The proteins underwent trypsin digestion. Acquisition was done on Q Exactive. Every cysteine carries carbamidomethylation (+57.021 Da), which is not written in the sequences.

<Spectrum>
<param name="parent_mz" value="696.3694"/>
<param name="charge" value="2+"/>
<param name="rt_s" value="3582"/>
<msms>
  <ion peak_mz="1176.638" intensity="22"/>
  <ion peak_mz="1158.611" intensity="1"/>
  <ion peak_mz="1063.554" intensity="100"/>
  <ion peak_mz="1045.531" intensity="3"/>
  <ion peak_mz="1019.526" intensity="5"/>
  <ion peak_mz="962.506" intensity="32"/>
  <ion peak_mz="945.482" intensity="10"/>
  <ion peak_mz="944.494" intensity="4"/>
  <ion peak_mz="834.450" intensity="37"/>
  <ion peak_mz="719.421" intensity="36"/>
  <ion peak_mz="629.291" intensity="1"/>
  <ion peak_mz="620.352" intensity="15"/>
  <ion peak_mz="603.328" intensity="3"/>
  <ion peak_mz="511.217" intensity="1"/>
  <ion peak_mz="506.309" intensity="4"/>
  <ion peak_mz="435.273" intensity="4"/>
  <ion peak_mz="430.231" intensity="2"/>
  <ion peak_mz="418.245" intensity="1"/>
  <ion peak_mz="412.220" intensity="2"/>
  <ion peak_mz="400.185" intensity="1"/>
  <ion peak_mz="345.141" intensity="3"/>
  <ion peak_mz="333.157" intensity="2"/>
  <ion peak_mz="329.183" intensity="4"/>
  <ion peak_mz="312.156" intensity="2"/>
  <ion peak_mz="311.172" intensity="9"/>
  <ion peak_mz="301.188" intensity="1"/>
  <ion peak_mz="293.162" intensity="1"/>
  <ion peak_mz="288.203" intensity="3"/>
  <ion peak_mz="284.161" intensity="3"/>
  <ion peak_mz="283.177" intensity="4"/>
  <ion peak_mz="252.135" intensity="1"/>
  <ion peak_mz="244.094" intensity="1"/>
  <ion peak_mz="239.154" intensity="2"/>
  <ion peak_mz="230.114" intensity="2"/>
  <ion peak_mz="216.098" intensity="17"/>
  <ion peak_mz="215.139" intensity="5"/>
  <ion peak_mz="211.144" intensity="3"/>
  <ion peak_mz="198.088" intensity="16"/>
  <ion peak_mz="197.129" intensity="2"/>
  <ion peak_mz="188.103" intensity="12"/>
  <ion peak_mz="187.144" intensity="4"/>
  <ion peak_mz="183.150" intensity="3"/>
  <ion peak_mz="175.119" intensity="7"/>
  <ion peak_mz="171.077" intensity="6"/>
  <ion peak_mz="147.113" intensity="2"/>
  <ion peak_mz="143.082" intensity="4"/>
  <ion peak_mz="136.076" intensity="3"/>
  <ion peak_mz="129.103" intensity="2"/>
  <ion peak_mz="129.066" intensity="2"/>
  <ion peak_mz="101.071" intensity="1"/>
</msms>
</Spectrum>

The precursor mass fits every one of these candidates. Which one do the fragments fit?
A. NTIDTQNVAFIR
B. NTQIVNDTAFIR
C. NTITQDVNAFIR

NTITQDVNAFIR, labeled C.

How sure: secure
Peak identities:
mz,ion
101.07,imm(Q)
175.12,y1
187.14,TI-CO internal
188.10,a2
197.13,TI-H2O internal
198.09,b2-H2O
215.14,TI internal
216.10,b2
230.11,TQ internal
244.09,QD internal
288.20,y2
301.19,a3
311.17,b3-H2O
312.16,b3-NH3
329.18,b3
333.16,NAF internal
345.14,TQD internal
400.19,DVNA internal
412.22,b4-H2O
418.25,y3-NH3
430.23,b4
435.27,y3
506.31,y4
603.33,y5-NH3
620.35,y5
719.42,y6
834.45,y7
944.49,y8-H2O
945.48,y8-NH3
962.51,y8
1063.55,y9
1176.64,y10